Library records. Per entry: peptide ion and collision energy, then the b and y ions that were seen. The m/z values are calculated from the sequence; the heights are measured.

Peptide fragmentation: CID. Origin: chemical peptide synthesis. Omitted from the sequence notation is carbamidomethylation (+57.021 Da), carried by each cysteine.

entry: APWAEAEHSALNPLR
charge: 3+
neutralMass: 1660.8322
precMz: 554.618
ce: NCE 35
msms:
- mz: 169.097
  y: 3
  ion: "b2"
- mz: 175.119
  y: 1
  ion: "y1"
- mz: 193.132
  y: 1
  ion: "y3^2"
- mz: 250.153
  y: 1
  ion: "y4^2"
- mz: 288.203
  y: 1
  ion: "y2"
- mz: 306.695
  y: 1
  ion: "y5^2"
- mz: 342.214
  y: 1
  ion: "y6^2"
- mz: 355.176
  y: 8
  ion: "b3"
- mz: 385.256
  y: 9
  ion: "y3"
- mz: 426.214
  y: 5
  ion: "b4"
- mz: 446.701
  y: 8
  ion: "b8^2"
- mz: 454.259
  y: 7
  ion: "y8^2"
- mz: 490.217
  y: 6
  ion: "b9^2"
- mz: 499.299
  y: 17
  ion: "y4"
- mz: 518.780
  y: 3
  ion: "y9^2"
- mz: 525.736
  y: 15
  ion: "b10^2"
- mz: 555.256
  y: 1
  ion: "b5"
- mz: 582.278
  y: 4
  ion: "b11^2"
- mz: 612.383
  y: 9
  ion: "y5"
- mz: 618.820
  y: 14
  ion: "y11^2"
- mz: 626.293
  y: 1
  ion: "b6"
- mz: 639.299
  y: 5
  ion: "b12^2"
- mz: 654.339
  y: 26
  ion: "y12^2"
- mz: 683.420
  y: 6
  ion: "y6"
- mz: 687.826
  y: 1
  ion: "b13^2"
- mz: 744.367
  y: 1
  ion: "b14^2"
- mz: 747.378
  y: 100
  ion: "y13^2"
- mz: 755.336
  y: 2
  ion: "b7"
- mz: 770.452
  y: 9
  ion: "y7"
- mz: 795.905
  y: 5
  ion: "y14^2"
- mz: 892.395
  y: 1
  ion: "b8"
- mz: 907.511
  y: 1
  ion: "y8"
- mz: 979.427
  y: 1
  ion: "b9"
- mz: 1036.553
  y: 1
  ion: "y9"
- mz: 1050.464
  y: 2
  ion: "b10"
- mz: 1107.591
  y: 1
  ion: "y10"
- mz: 1163.548
  y: 1
  ion: "b11"
- mz: 1236.633
  y: 1
  ion: "y11"
- mz: 1277.591
  y: 1
  ion: "b12"

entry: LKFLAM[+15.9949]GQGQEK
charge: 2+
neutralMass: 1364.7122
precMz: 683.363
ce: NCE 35
msms:
- mz: 242.186
  y: 15
  ion: "b2"
- mz: 276.155
  y: 5
  ion: "y2"
- mz: 323.661
  y: 1
  ion: "y6^2"
- mz: 389.220
  y: 19
  ion: "b7^2"
- mz: 389.255
  y: 19
  ion: "b3"
- mz: 397.179
  y: 2
  ion: "y7^2"
- mz: 404.214
  y: 3
  ion: "y3"
- mz: 432.698
  y: 2
  ion: "y8^2"
- mz: 453.249
  y: 1
  ion: "b8^2"
- mz: 461.235
  y: 16
  ion: "y4"
- mz: 481.760
  y: 11
  ion: "b9^2"
- mz: 489.240
  y: 3
  ion: "y9^2"
- mz: 502.339
  y: 14
  ion: "b4"
- mz: 545.789
  y: 4
  ion: "b10^2"
- mz: 562.774
  y: 18
  ion: "y10^2"
- mz: 573.376
  y: 17
  ion: "b5"
- mz: 589.294
  y: 6
  ion: "y5"
- mz: 610.311
  y: 4
  ion: "b11^2"
- mz: 626.821
  y: 20
  ion: "y11^2"
- mz: 646.315
  y: 34
  ion: "y6"
- mz: 720.411
  y: 11
  ion: "b6"
- mz: 777.433
  y: 3
  ion: "b7"
- mz: 793.351
  y: 35
  ion: "y7"
- mz: 864.388
  y: 60
  ion: "y8"
- mz: 905.491
  y: 14
  ion: "b8"
- mz: 962.513
  y: 49
  ion: "b9"
- mz: 977.472
  y: 44
  ion: "y9"
- mz: 1090.571
  y: 8
  ion: "b10"
- mz: 1124.541
  y: 100
  ion: "y10"
- mz: 1219.614
  y: 15
  ion: "b11"

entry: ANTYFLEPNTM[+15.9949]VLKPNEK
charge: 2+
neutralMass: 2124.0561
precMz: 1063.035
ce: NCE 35
msms:
- mz: 390.198
  y: 2
  ion: "y3"
- mz: 450.198
  y: 1
  ion: "b4"
- mz: 487.251
  y: 37
  ion: "y4"
- mz: 595.316
  y: 1
  ion: "y10^2"
- mz: 597.267
  y: 5
  ion: "b5"
- mz: 615.346
  y: 10
  ion: "y5"
- mz: 643.842
  y: 4
  ion: "y11^2"
- mz: 708.364
  y: 3
  ion: "y12^2"
- mz: 710.351
  y: 3
  ion: "b6"
- mz: 728.430
  y: 6
  ion: "y6"
- mz: 764.906
  y: 2
  ion: "y13^2"
- mz: 827.499
  y: 3
  ion: "y7"
- mz: 838.440
  y: 9
  ion: "y14^2"
- mz: 839.393
  y: 8
  ion: "b7"
- mz: 868.440
  y: 1
  ion: "b15^2"
- mz: 919.971
  y: 5
  ion: "y15^2"
- mz: 925.461
  y: 1
  ion: "b16^2"
- mz: 936.446
  y: 1
  ion: "b8"
- mz: 970.495
  y: 7
  ion: "y16^2"
- mz: 974.534
  y: 2
  ion: "y8"
- mz: 1027.517
  y: 1
  ion: "y17^2"
- mz: 1050.489
  y: 1
  ion: "b9"
- mz: 1075.582
  y: 2
  ion: "y9"
- mz: 1151.537
  y: 1
  ion: "b10"
- mz: 1189.625
  y: 2
  ion: "y10"
- mz: 1286.677
  y: 100
  ion: "y11"
- mz: 1298.572
  y: 2
  ion: "b11"
- mz: 1397.641
  y: 11
  ion: "b12"
- mz: 1415.720
  y: 26
  ion: "y12"
- mz: 1510.725
  y: 8
  ion: "b13"
- mz: 1528.804
  y: 13
  ion: "y13"
- mz: 1638.820
  y: 8
  ion: "b14"
- mz: 1675.872
  y: 5
  ion: "y14"
- mz: 1735.872
  y: 1
  ion: "b15"
- mz: 1838.936
  y: 1
  ion: "y15"
- mz: 1849.915
  y: 1
  ion: "b16"
- mz: 1978.958
  y: 1
  ion: "b17"

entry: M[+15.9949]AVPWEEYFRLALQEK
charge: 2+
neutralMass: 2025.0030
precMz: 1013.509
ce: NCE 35
msms:
- mz: 318.148
  y: 6
  ion: "b3"
- mz: 404.214
  y: 4
  ion: "y3"
- mz: 415.201
  y: 1
  ion: "b4"
- mz: 517.298
  y: 8
  ion: "y4"
- mz: 584.330
  y: 5
  ion: "y9^2"
- mz: 588.335
  y: 7
  ion: "y5"
- mz: 601.280
  y: 3
  ion: "b5"
- mz: 648.851
  y: 2
  ion: "y10^2"
- mz: 663.303
  y: 4
  ion: "b10^2"
- mz: 701.419
  y: 5
  ion: "y6"
- mz: 713.372
  y: 4
  ion: "y11^2"
- mz: 730.323
  y: 8
  ion: "b6"
- mz: 755.363
  y: 8
  ion: "b12^2"
- mz: 806.412
  y: 6
  ion: "y12^2"
- mz: 854.938
  y: 65
  ion: "y13^2"
- mz: 857.520
  y: 9
  ion: "y7"
- mz: 859.365
  y: 4
  ion: "b7"
- mz: 875.935
  y: 6
  ion: "b14^2"
- mz: 904.473
  y: 24
  ion: "y14^2"
- mz: 939.991
  y: 13
  ion: "y15^2"
- mz: 940.456
  y: 15
  ion: "b15^2"
- mz: 1004.589
  y: 100
  ion: "y8"
- mz: 1022.429
  y: 1
  ion: "b8"
- mz: 1167.652
  y: 9
  ion: "y9"
- mz: 1296.695
  y: 11
  ion: "y10"
- mz: 1325.598
  y: 4
  ion: "b10"
- mz: 1425.737
  y: 5
  ion: "y11"
- mz: 1438.682
  y: 3
  ion: "b11"
- mz: 1509.719
  y: 4
  ion: "b12"
- mz: 1611.817
  y: 3
  ion: "y12"
- mz: 1622.804
  y: 7
  ion: "b13"
- mz: 1708.869
  y: 35
  ion: "y13"
- mz: 1750.862
  y: 8
  ion: "b14"
- mz: 1807.938
  y: 1
  ion: "y14"
- mz: 1878.975
  y: 2
  ion: "y15"
- mz: 1879.905
  y: 6
  ion: "b15"

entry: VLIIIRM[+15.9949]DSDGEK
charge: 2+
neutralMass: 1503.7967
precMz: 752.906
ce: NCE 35
msms:
- mz: 213.160
  y: 3
  ion: "b2"
- mz: 276.155
  y: 3
  ion: "y2"
- mz: 325.635
  y: 2
  ion: "y6^2"
- mz: 326.244
  y: 16
  ion: "b3"
- mz: 333.177
  y: 77
  ion: "y3"
- mz: 399.153
  y: 2
  ion: "y7^2"
- mz: 428.278
  y: 4
  ion: "b7^2"
- mz: 439.328
  y: 13
  ion: "b4"
- mz: 448.204
  y: 10
  ion: "y4"
- mz: 477.203
  y: 5
  ion: "y8^2"
- mz: 529.307
  y: 4
  ion: "b9^2"
- mz: 535.236
  y: 74
  ion: "y5"
- mz: 552.412
  y: 7
  ion: "b5"
- mz: 590.287
  y: 16
  ion: "y10^2"
- mz: 615.332
  y: 13
  ion: "b11^2"
- mz: 646.829
  y: 18
  ion: "y11^2"
- mz: 650.263
  y: 11
  ion: "y6"
- mz: 679.853
  y: 15
  ion: "b12^2"
- mz: 703.371
  y: 16
  ion: "y12^2"
- mz: 708.513
  y: 36
  ion: "b6"
- mz: 797.298
  y: 10
  ion: "y7"
- mz: 855.548
  y: 5
  ion: "b7"
- mz: 953.399
  y: 19
  ion: "y8"
- mz: 970.575
  y: 80
  ion: "b8"
- mz: 1057.607
  y: 7
  ion: "b9"
- mz: 1066.483
  y: 14
  ion: "y9"
- mz: 1172.634
  y: 100
  ion: "b10"
- mz: 1179.567
  y: 12
  ion: "y10"
- mz: 1229.656
  y: 11
  ion: "b11"
- mz: 1292.651
  y: 8
  ion: "y11"
- mz: 1358.698
  y: 32
  ion: "b12"
- mz: 1405.736
  y: 1
  ion: "y12"

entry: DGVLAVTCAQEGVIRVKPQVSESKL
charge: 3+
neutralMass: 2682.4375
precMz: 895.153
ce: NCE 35
msms:
- mz: 260.197
  y: 1
  ion: "y2"
- mz: 272.124
  y: 4
  ion: "b3"
- mz: 282.155
  y: 1
  ion: "y5^2"
- mz: 347.229
  y: 1
  ion: "y3"
- mz: 385.208
  y: 4
  ion: "b4"
- mz: 444.245
  y: 1
  ion: "y8^2"
- mz: 456.245
  y: 8
  ion: "b5"
- mz: 476.271
  y: 1
  ion: "y4"
- mz: 508.293
  y: 1
  ion: "y9^2"
- mz: 555.314
  y: 6
  ion: "b6"
- mz: 557.827
  y: 2
  ion: "y10^2"
- mz: 563.304
  y: 3
  ion: "y5"
- mz: 635.878
  y: 2
  ion: "y11^2"
- mz: 656.361
  y: 3
  ion: "b7"
- mz: 662.372
  y: 1
  ion: "y6"
- mz: 692.420
  y: 4
  ion: "y12^2"
- mz: 741.954
  y: 2
  ion: "y13^2"
- mz: 770.464
  y: 6
  ion: "y14^2"
- mz: 785.406
  y: 9
  ion: "b15^2"
- mz: 790.430
  y: 2
  ion: "y7"
- mz: 816.392
  y: 5
  ion: "b8"
- mz: 834.941
  y: 2
  ion: "b16^2"
- mz: 834.986
  y: 2
  ion: "y15^2"
- mz: 887.429
  y: 10
  ion: "b9"
- mz: 887.483
  y: 10
  ion: "y8"
- mz: 934.534
  y: 10
  ion: "y17^2"
- mz: 1011.544
  y: 2
  ion: "b19^2"
- mz: 1014.549
  y: 29
  ion: "y18^2"
- mz: 1015.488
  y: 11
  ion: "b10"
- mz: 1015.578
  y: 11
  ion: "y9"
- mz: 1061.078
  y: 2
  ion: "b20^2"
- mz: 1065.073
  y: 100
  ion: "y19^2"
- mz: 1104.594
  y: 1
  ion: "b21^2"
- mz: 1114.607
  y: 83
  ion: "y20^2"
- mz: 1114.647
  y: 83
  ion: "y10"
- mz: 1144.530
  y: 3
  ion: "b11"
- mz: 1150.126
  y: 72
  ion: "y21^2"
- mz: 1169.115
  y: 10
  ion: "b22^2"
- mz: 1201.552
  y: 1
  ion: "b12"
- mz: 1206.668
  y: 34
  ion: "y22^2"
- mz: 1212.631
  y: 5
  ion: "b23^2"
- mz: 1270.748
  y: 1
  ion: "y11"
- mz: 1276.679
  y: 2
  ion: "b24^2"
- mz: 1284.713
  y: 1
  ion: "y24^2"
- mz: 1300.620
  y: 2
  ion: "b13"
- mz: 1383.832
  y: 1
  ion: "y12"
- mz: 1413.704
  y: 2
  ion: "b14"
- mz: 1482.900
  y: 1
  ion: "y13"
- mz: 1539.922
  y: 1
  ion: "y14"
- mz: 1569.805
  y: 1
  ion: "b15"
- mz: 1668.874
  y: 1
  ion: "b16"
- mz: 1668.964
  y: 1
  ion: "y15"
- mz: 1796.969
  y: 1
  ion: "b17"
- mz: 1797.023
  y: 1
  ion: "y16"

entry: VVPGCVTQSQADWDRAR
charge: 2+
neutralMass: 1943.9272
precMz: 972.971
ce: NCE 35
msms:
- mz: 296.197
  y: 1
  ion: "b3"
- mz: 353.218
  y: 1
  ion: "b4"
- mz: 402.257
  y: 23
  ion: "y3"
- mz: 509.247
  y: 1
  ion: "y8^2"
- mz: 513.249
  y: 1
  ion: "b5"
- mz: 517.284
  y: 1
  ion: "y4"
- mz: 612.317
  y: 1
  ion: "b6"
- mz: 616.792
  y: 3
  ion: "y10^2"
- mz: 667.316
  y: 4
  ion: "y11^2"
- mz: 703.363
  y: 39
  ion: "y5"
- mz: 713.365
  y: 3
  ion: "b7"
- mz: 716.850
  y: 4
  ion: "y12^2"
- mz: 796.865
  y: 3
  ion: "y13^2"
- mz: 818.390
  y: 4
  ion: "y6"
- mz: 825.376
  y: 2
  ion: "y14^2"
- mz: 841.424
  y: 5
  ion: "b8"
- mz: 850.396
  y: 2
  ion: "b15^2"
- mz: 873.902
  y: 100
  ion: "y15^2"
- mz: 889.427
  y: 2
  ion: "y7"
- mz: 923.437
  y: 6
  ion: "y16^2"
- mz: 928.456
  y: 7
  ion: "b9"
- mz: 1017.486
  y: 1
  ion: "y8"
- mz: 1056.514
  y: 2
  ion: "b10"
- mz: 1104.518
  y: 3
  ion: "y9"
- mz: 1127.551
  y: 3
  ion: "b11"
- mz: 1232.577
  y: 1
  ion: "y10"
- mz: 1242.578
  y: 14
  ion: "b12"
- mz: 1333.624
  y: 2
  ion: "y11"
- mz: 1428.658
  y: 2
  ion: "b13"
- mz: 1432.693
  y: 1
  ion: "y12"
- mz: 1543.685
  y: 4
  ion: "b14"
- mz: 1592.723
  y: 1
  ion: "y13"
- mz: 1699.786
  y: 3
  ion: "b15"
- mz: 1746.798
  y: 1
  ion: "y15"
- mz: 1770.823
  y: 5
  ion: "b16"

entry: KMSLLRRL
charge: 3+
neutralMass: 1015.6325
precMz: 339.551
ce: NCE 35
msms:
- mz: 132.102
  y: 1
  ion: "y1"
- mz: 174.091
  y: 1
  ion: "b3^2"
- mz: 222.656
  y: 1
  ion: "y3^2"
- mz: 260.143
  y: 1
  ion: "b2"
- mz: 279.198
  y: 1
  ion: "y4^2"
- mz: 287.175
  y: 1
  ion: "b5^2"
- mz: 288.203
  y: 1
  ion: "y2"
- mz: 335.740
  y: 1
  ion: "y5^2"
- mz: 365.226
  y: 1
  ion: "b6^2"
- mz: 379.256
  y: 21
  ion: "y6^2"
- mz: 443.276
  y: 1
  ion: "b7^2"
- mz: 444.776
  y: 100
  ion: "y7^2"
- mz: 460.259
  y: 1
  ion: "b4"
- mz: 670.472
  y: 1
  ion: "y5"
- mz: 757.504
  y: 1
  ion: "y6"

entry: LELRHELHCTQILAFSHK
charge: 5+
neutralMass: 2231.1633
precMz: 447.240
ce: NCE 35
msms:
- mz: 147.113
  y: 1
  ion: "y1"
- mz: 173.429
  y: 1
  ion: "y4^3"
- mz: 186.106
  y: 2
  ion: "y3^2"
- mz: 197.108
  y: 1
  ion: "y5^3"
- mz: 217.131
  y: 1
  ion: "b5^3"
- mz: 234.803
  y: 2
  ion: "y6^3"
- mz: 243.134
  y: 8
  ion: "b2"
- mz: 256.663
  y: 2
  ion: "b4^2"
- mz: 259.640
  y: 13
  ion: "y4^2"
- mz: 272.497
  y: 2
  ion: "y7^3"
- mz: 284.172
  y: 2
  ion: "y2"
- mz: 295.158
  y: 11
  ion: "y5^2"
- mz: 297.840
  y: 1
  ion: "b7^3"
- mz: 315.184
  y: 1
  ion: "y8^3"
- mz: 325.193
  y: 4
  ion: "b5^2"
- mz: 343.526
  y: 13
  ion: "b8^3"
- mz: 348.866
  y: 1
  ion: "y9^3"
- mz: 351.700
  y: 7
  ion: "y6^2"
- mz: 356.218
  y: 1
  ion: "b3"
- mz: 371.204
  y: 22
  ion: "y3"
- mz: 389.714
  y: 4
  ion: "b6^2"
- mz: 396.870
  y: 6
  ion: "b9^3"
- mz: 402.210
  y: 8
  ion: "y10^3"
- mz: 408.242
  y: 2
  ion: "y7^2"
- mz: 430.552
  y: 6
  ion: "b10^3"
- mz: 472.272
  y: 2
  ion: "y8^2"
- mz: 473.238
  y: 73
  ion: "b11^3"
- mz: 485.591
  y: 6
  ion: "y12^3"
- mz: 510.933
  y: 32
  ion: "b12^3"
- mz: 514.785
  y: 7
  ion: "b8^2"
- mz: 518.272
  y: 38
  ion: "y4"
- mz: 522.795
  y: 11
  ion: "y9^2"
- mz: 548.628
  y: 12
  ion: "b13^3"
- mz: 572.307
  y: 15
  ion: "b14^3"
- mz: 574.291
  y: 4
  ion: "y14^3"
- mz: 589.309
  y: 72
  ion: "y5"
- mz: 594.801
  y: 3
  ion: "b9^2"
- mz: 602.811
  y: 6
  ion: "y10^2"
- mz: 621.330
  y: 4
  ion: "b15^3"
- mz: 626.325
  y: 1
  ion: "y15^3"
- mz: 649.378
  y: 1
  ion: "b5"
- mz: 650.340
  y: 1
  ion: "b16^3"
- mz: 671.340
  y: 1
  ion: "y11^2"
- mz: 696.027
  y: 1
  ion: "b17^3"
- mz: 702.393
  y: 7
  ion: "y6"
- mz: 707.034
  y: 1
  ion: "y17^3"
- mz: 709.354
  y: 100
  ion: "b11^2"
- mz: 765.896
  y: 46
  ion: "b12^2"
- mz: 778.421
  y: 1
  ion: "b6"
- mz: 792.404
  y: 1
  ion: "y13^2"
- mz: 815.477
  y: 1
  ion: "y7"
- mz: 822.438
  y: 11
  ion: "b13^2"
- mz: 857.956
  y: 2
  ion: "b14^2"
- mz: 891.505
  y: 1
  ion: "b7"
- mz: 943.536
  y: 1
  ion: "y8"
- mz: 1028.564
  y: 1
  ion: "b8"
- mz: 1043.536
  y: 1
  ion: "b17^2"

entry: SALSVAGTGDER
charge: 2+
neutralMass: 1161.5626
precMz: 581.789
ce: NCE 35
msms:
- mz: 175.119
  y: 1
  ion: "y1"
- mz: 272.160
  y: 6
  ion: "b3"
- mz: 304.162
  y: 19
  ion: "y2"
- mz: 353.162
  y: 1
  ion: "y7^2"
- mz: 359.193
  y: 6
  ion: "b4"
- mz: 402.696
  y: 1
  ion: "y8^2"
- mz: 419.188
  y: 7
  ion: "y3"
- mz: 446.212
  y: 1
  ion: "y9^2"
- mz: 458.261
  y: 19
  ion: "b5"
- mz: 476.210
  y: 25
  ion: "y4"
- mz: 502.754
  y: 27
  ion: "y10^2"
- mz: 529.298
  y: 32
  ion: "b6"
- mz: 538.273
  y: 2
  ion: "y11^2"
- mz: 577.258
  y: 1
  ion: "y5"
- mz: 586.320
  y: 1
  ion: "b7"
- mz: 634.279
  y: 100
  ion: "y6"
- mz: 687.367
  y: 15
  ion: "b8"
- mz: 705.316
  y: 98
  ion: "y7"
- mz: 744.389
  y: 2
  ion: "b9"
- mz: 804.385
  y: 18
  ion: "y8"
- mz: 859.416
  y: 7
  ion: "b10"
- mz: 891.417
  y: 23
  ion: "y9"
- mz: 988.458
  y: 2
  ion: "b11"
- mz: 1004.501
  y: 2
  ion: "y10"